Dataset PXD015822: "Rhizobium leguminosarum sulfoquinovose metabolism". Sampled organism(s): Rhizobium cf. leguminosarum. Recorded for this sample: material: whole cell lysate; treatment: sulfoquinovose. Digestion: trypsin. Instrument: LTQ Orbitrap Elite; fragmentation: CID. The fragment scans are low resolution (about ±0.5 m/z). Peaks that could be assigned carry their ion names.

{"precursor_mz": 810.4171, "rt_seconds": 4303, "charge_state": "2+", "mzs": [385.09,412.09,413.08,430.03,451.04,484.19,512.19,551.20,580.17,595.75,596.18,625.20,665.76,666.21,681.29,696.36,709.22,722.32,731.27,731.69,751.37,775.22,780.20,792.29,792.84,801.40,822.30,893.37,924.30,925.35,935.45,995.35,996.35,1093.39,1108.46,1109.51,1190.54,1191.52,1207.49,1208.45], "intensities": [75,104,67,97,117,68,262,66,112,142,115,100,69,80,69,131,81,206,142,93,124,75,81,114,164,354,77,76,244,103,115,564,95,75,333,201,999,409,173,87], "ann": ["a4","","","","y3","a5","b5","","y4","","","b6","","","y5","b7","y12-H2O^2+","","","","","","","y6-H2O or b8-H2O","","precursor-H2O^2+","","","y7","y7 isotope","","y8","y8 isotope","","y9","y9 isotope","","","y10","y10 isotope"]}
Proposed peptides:
1. LADIVIANETEFER | 99%
Modifications: none
Molecular formula: C71H114N18O25
Mass error: -0.4 ppm
Intensity explained: 49%
Cleavages seen: 7 of 13
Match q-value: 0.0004
Stretches of unproven order: L1-I4, N8-E9, F12-R14